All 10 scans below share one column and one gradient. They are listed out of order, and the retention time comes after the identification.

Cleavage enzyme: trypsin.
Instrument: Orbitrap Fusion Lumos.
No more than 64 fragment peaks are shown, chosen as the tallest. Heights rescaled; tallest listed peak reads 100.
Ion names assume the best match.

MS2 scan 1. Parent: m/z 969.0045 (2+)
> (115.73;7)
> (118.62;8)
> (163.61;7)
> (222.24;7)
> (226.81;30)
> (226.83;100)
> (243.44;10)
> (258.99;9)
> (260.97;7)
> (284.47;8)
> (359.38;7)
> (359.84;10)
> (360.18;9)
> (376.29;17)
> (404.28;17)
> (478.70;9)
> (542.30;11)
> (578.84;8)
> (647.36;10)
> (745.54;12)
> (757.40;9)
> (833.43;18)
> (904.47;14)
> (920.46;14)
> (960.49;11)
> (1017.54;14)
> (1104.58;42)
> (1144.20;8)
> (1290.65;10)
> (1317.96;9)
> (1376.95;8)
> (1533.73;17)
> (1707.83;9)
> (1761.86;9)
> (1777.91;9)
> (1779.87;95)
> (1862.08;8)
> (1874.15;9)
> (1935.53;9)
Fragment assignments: {"a1": 376.29, "b1": 404.28, "y5": 542.30, "b3": 647.36, "y7": 757.40, "b5": 833.43, "b6": 904.47, "y8": 920.46, "p-NH3 2+": 960.49, "b7": 1017.54, "y10": 1104.58, "y12": 1290.65, "y14": 1533.73}
Peptide: (tmtpro)-VNEADALYTNPAQAR
Estimated confidence: confident, 99%
Eluted at 56.2 min

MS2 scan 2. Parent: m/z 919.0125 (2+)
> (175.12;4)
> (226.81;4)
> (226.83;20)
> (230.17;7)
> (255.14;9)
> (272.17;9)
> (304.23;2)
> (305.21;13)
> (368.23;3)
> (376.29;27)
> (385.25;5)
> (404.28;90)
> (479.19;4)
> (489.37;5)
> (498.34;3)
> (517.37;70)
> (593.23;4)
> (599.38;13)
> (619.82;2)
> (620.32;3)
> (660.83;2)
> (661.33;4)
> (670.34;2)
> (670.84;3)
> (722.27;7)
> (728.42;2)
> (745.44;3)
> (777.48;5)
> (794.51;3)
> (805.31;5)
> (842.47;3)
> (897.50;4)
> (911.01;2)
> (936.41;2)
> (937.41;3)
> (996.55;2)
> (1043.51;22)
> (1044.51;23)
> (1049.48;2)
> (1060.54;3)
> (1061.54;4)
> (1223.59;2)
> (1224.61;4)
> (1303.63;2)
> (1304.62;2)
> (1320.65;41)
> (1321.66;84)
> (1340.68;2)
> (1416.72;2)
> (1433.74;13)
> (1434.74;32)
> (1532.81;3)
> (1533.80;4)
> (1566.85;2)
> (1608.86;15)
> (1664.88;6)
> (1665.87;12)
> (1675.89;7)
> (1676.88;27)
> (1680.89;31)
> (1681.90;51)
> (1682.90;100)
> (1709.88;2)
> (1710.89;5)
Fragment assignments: {"y1": 175.12, "y2-NH3": 255.14, "y2": 272.17, "whole tag": 305.21, "y3-NH3": 368.23, "a1": 376.29, "y3": 385.25, "b1": 404.28, "internal PYW(diox)": 479.19, "a2": 489.37, "y4": 498.34, "b2": 517.37, "internal PYW(diox)N": 593.23, "y5": 599.38, "y10 2+": 660.83, "y10 2+ M+1": 661.33, "internal PYW(diox)NE": 722.27, "y6": 728.42, "b4": 777.48, "y7": 842.47, "y8-NH3": 1043.51, "y8-NH3 M+1": 1044.51, "y8": 1060.54, "y8 M+1": 1061.54, "y9": 1223.59, "y10-NH3": 1303.63, "y10-NH3 M+1": 1304.62, "y10": 1320.65, "b8-H2O": 1321.66, "y11-NH3": 1416.72, "y11": 1433.74, "b9-H2O": 1434.74}
Peptide: (tmtpro)-VIPYW(diox)NETILPR
Estimated confidence: probable, 90%
Eluted at 84.0 min

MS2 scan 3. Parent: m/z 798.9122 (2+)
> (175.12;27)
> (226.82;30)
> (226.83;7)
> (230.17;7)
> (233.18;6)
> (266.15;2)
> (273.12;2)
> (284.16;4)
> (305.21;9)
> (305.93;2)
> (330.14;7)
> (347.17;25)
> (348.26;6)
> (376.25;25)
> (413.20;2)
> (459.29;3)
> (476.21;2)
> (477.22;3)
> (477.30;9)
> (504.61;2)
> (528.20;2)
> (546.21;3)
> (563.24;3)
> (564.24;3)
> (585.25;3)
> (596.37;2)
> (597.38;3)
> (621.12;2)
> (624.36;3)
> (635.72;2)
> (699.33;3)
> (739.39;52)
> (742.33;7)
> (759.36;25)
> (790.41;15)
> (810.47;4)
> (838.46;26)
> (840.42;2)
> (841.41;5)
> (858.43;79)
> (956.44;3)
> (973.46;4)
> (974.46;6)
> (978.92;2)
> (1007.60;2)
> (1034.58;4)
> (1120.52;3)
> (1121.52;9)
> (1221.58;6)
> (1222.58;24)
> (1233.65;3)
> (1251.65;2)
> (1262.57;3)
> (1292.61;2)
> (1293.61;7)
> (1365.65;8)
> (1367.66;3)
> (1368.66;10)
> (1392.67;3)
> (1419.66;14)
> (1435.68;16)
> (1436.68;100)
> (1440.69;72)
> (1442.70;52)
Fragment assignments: {"y1": 175.12, "internal PVS-H2O": 266.15, "y2-NH3": 273.12, "internal PVS": 284.16, "whole tag": 305.21, "y3-NH3": 330.14, "y3": 347.17, "a1": 348.26, "b1": 376.25, "internal PVSE": 413.20, "b2-H2O": 459.29, "y4": 476.21, "b2": 477.30, "y5-NH3": 546.21, "y5": 563.24, "internal PVSEGD": 585.25, "a3": 596.37, "b3": 624.36, "b4": 739.39, "y7-NH3": 742.33, "y7": 759.36, "a5": 810.47, "b5": 838.46, "y8-H2O": 840.42, "y8-NH3": 841.41, "y8": 858.43, "y9": 973.46, "b7": 1034.58, "y10": 1120.52, "y11": 1221.58}
Peptide: (tmtpro)-ATFDVPVSEGDR
Estimated confidence: confident, 99%
Eluted at 58.8 min

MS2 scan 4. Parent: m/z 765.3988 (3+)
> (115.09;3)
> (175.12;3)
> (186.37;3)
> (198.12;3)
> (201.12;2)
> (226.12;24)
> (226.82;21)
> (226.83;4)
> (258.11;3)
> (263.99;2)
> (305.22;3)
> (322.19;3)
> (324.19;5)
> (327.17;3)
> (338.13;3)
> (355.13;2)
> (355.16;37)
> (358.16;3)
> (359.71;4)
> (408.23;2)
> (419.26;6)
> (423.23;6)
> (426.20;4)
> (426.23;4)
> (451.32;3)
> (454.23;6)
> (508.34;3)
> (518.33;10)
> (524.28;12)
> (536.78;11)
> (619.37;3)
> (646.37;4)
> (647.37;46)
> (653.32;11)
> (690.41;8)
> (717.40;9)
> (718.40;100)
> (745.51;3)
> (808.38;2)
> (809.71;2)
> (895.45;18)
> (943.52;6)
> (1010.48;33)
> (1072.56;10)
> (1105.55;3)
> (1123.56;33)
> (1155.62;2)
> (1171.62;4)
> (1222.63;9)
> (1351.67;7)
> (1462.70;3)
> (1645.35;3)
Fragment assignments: {"y1": 175.12, "internal PQ-CO": 198.12, "internal PQ": 226.12, "internal QE": 258.11, "whole tag": 305.22, "y2": 322.19, "y5 2+": 327.17, "internal PQE": 355.16, "internal IDE": 358.16, "b1": 419.26, "y3": 423.23, "internal EAPQ": 426.20, "internal PQEV": 454.23, "b2": 518.33, "y4": 524.28, "a3": 619.37, "b3": 647.37, "y5": 653.32, "a4": 690.41, "b4": 718.40, "y7": 895.45, "b6": 943.52, "y8": 1010.48, "b7": 1072.56, "y9-H2O": 1105.55, "y9": 1123.56, "b8": 1171.62, "y10": 1222.63, "y11": 1351.67, "y12-NH3": 1462.70}
Peptide: (tmtpro)-NVEAPQEVIDELETTFR
Estimated confidence: confident, 99%
Eluted at 91.3 min

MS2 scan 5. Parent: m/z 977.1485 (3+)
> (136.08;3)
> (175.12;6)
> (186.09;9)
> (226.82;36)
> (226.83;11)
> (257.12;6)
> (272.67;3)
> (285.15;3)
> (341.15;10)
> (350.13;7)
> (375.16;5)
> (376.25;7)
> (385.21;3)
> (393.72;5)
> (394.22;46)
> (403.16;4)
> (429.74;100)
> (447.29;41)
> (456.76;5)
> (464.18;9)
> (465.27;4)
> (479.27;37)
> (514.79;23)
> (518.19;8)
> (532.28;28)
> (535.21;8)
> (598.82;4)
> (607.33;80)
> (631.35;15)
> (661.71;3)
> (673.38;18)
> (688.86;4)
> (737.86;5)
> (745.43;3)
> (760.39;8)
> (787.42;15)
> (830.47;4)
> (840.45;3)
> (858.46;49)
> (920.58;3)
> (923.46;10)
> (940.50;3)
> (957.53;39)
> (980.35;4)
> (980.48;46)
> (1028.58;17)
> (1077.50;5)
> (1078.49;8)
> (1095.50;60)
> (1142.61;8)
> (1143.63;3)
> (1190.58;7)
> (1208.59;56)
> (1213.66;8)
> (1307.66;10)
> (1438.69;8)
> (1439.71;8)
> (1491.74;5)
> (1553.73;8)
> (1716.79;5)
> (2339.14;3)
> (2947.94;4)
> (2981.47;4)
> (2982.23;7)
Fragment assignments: {"imm. Y": 136.08, "y1": 175.12, "internal NA": 186.09, "internal ANA": 257.12, "internal NAV": 285.15, "internal PEN": 341.15, "internal AYD": 350.13, "b1": 376.25, "b2": 447.29, "internal NAYD": 464.18, "y6": 532.28, "y7": 631.35, "b4": 673.38, "y8": 760.39, "b5": 787.42, "a6": 830.47, "b6-H2O": 840.45, "b6": 858.46, "y9": 923.46, "b7-NH3": 940.50, "b7": 957.53, "y10": 980.48, "b8": 1028.58, "y11-H2O": 1077.50, "y11-NH3": 1078.49, "y11": 1095.50, "b9": 1142.61, "y12-H2O": 1190.58, "y12": 1208.59, "b10": 1213.66, "y13": 1307.66, "y14": 1438.69, "b12": 1491.74, "y15": 1553.73, "y16": 1716.79}
Peptide: (tmtpro)-AAPENAVANAYDMVIN(deam)GYEVGGGSVR
Estimated confidence: confident, 99%
Eluted at 82.5 min

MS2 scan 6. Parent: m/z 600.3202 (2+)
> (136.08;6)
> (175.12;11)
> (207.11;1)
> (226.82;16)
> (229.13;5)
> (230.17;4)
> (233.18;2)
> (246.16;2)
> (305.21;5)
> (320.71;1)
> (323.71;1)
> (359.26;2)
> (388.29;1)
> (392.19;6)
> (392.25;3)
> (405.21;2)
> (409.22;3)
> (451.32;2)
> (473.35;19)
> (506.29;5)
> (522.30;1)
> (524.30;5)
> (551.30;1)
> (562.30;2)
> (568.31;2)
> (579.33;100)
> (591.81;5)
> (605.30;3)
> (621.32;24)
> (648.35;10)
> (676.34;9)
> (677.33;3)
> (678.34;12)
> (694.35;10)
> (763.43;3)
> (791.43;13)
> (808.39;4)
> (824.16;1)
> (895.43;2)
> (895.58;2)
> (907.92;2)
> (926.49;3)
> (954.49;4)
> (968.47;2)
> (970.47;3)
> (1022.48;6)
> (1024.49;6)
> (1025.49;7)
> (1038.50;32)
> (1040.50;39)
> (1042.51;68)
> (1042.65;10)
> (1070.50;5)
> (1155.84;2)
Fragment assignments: {"imm. Y": 136.08, "y1": 175.12, "y2-NH3": 229.13, "y2": 246.16, "whole tag": 305.21, "y3-NH3": 392.19, "b1": 392.25, "internal GLYA": 405.21, "y3": 409.22, "b2": 506.29, "y4": 522.30, "y5-NH3": 562.30, "y5": 579.33, "p-NH3 2+": 591.81, "b3": 621.32, "y6-NH3": 677.33, "b4": 678.34, "y6": 694.35, "a5": 763.43, "b5": 791.43, "y7": 808.39, "a6": 926.49, "b6": 954.49}
Peptide: (tmtpro)-SNN(deam)GLYAR
Estimated confidence: confident, 99%
Eluted at 36.4 min

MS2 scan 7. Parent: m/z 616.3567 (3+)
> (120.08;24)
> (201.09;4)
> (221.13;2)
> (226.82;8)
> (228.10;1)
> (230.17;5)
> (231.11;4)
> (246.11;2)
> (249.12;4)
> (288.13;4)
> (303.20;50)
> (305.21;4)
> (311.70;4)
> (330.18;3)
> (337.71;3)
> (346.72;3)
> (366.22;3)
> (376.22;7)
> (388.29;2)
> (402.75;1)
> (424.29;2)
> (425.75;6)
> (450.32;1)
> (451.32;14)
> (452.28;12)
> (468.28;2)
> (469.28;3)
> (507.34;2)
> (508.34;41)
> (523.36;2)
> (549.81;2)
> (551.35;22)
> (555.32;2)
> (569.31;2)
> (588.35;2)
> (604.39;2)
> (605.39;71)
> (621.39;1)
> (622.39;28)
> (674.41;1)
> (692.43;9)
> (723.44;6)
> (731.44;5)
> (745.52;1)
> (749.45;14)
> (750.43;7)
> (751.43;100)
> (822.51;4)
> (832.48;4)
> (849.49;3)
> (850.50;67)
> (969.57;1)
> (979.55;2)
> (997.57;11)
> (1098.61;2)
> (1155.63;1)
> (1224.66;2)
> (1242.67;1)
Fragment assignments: {"imm. F": 120.08, "internal AE": 201.09, "internal FT-CO": 221.13, "internal TGS-H2O": 228.10, "internal FT-H2O": 231.11, "internal TGS": 246.11, "internal FT": 249.12, "y3 2+": 303.20, "whole tag": 305.21, "y4-H2O 2+": 337.71, "y4 2+": 346.72, "y5-H2O 2+": 366.22, "a1": 424.29, "y6 2+": 425.75, "y1": 451.32, "b1": 452.28, "y2": 508.34, "a2": 523.36, "b2": 551.35, "y3": 605.39, "b3": 622.39, "y4-H2O": 674.41, "y4": 692.43, "a4": 723.44, "y5-H2O": 731.44, "y5": 749.45, "b4": 751.43, "a5": 822.51, "b5-H2O": 832.48, "b5": 850.50, "a6": 969.57, "b6-H2O": 979.55, "b6": 997.57, "b7": 1098.61, "b8": 1155.63, "b9-H2O": 1224.66, "b9": 1242.67}
Peptide: (tmtpro)-FVAEVFTGSPGK(tmtpro)
Estimated confidence: confident, 99%
Eluted at 81.2 min

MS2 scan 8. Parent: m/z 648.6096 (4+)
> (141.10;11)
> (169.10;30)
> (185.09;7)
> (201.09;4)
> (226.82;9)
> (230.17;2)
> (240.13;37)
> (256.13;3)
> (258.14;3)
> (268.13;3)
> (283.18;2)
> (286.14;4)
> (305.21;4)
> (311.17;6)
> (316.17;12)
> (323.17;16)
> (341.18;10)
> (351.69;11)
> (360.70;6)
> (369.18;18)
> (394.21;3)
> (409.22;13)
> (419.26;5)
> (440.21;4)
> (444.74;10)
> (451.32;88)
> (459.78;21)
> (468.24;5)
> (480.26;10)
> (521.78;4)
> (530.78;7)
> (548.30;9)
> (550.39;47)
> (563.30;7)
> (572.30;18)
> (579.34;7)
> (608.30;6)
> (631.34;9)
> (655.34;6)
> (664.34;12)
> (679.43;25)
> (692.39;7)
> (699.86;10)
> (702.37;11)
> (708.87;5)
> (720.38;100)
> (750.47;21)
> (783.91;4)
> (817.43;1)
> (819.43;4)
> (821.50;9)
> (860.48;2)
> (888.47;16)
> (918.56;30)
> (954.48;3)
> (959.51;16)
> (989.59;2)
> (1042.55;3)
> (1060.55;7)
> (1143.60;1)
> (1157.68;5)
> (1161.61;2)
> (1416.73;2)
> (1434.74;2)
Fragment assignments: {"internal AP-CO": 141.10, "internal AP": 169.10, "internal AE": 201.09, "internal APA": 240.13, "whole tag": 305.21, "internal APAA": 311.17, "internal TAPA": 341.18, "internal PAAE": 369.18, "b1": 419.26, "y1": 451.32, "y6 2+": 459.78, "internal PAAEV": 468.24, "b2": 548.30, "y2": 550.39, "y9 2+": 579.34, "b3-H2O": 631.34, "y3": 679.43, "a4": 692.39, "b4-H2O": 702.37, "b4": 720.38, "y4": 750.47, "b5": 817.43, "y5": 821.50, "a6": 860.48, "b6": 888.47, "y6": 918.56, "b7": 959.51, "y7": 989.59, "b8-H2O": 1042.55, "b8": 1060.55, "b9-H2O": 1143.60, "y9": 1157.68, "b9": 1161.61, "b12-H2O": 1416.73, "b12": 1434.74}
Peptide: (tmtpro)-NETAPAATTTTAPAAPAAEVK(tmtpro)
Estimated confidence: confident, 99%
Eluted at 52.5 min

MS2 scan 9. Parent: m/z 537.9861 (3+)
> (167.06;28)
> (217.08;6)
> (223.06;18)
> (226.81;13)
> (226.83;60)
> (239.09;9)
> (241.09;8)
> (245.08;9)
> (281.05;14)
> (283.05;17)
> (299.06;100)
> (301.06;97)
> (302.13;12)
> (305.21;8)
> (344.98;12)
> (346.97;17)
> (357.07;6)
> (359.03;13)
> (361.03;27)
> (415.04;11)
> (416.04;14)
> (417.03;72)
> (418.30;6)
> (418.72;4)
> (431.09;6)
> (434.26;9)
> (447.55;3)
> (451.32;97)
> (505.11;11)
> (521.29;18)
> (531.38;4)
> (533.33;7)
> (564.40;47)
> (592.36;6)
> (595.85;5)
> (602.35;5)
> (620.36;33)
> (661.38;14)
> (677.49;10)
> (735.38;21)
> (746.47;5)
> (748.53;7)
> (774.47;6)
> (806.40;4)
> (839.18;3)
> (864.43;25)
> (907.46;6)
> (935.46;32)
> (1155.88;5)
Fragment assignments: {"internal SVN(deam)": 302.13, "whole tag": 305.21, "b1": 434.26, "y1": 451.32, "b2": 521.29, "y2": 564.40, "a3": 592.36, "b3-H2O": 602.35, "b3": 620.36, "y3": 677.49, "b4": 735.38, "y4": 748.53, "b5": 864.43, "a6": 907.46, "b6": 935.46}
Peptide: (tmtpro)-ESVN(deam)EALIK(tmtpro)
Estimated confidence: confident, 99%
Eluted at 60.7 min

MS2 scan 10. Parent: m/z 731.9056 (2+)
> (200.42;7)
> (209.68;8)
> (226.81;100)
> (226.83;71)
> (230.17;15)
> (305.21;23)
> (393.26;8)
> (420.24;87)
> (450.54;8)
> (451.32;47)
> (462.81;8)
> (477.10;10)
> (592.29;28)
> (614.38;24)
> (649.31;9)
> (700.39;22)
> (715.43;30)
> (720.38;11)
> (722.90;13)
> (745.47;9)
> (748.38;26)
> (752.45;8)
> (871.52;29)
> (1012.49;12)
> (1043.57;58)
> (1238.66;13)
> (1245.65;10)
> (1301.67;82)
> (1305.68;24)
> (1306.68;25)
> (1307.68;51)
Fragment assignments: {"whole tag": 305.21, "b1": 420.24, "y1": 451.32, "b3": 592.29, "y2": 614.38, "b4": 649.31, "y3": 715.43, "a5": 720.38, "p-H2O 2+": 722.90, "b5": 748.38, "y5": 871.52, "b7": 1012.49, "y7": 1043.57}
Peptide: (tmtpro)-N(deam)GDGVTYK(tmtpro)
Estimated confidence: confident, 99%
Eluted at 45.3 min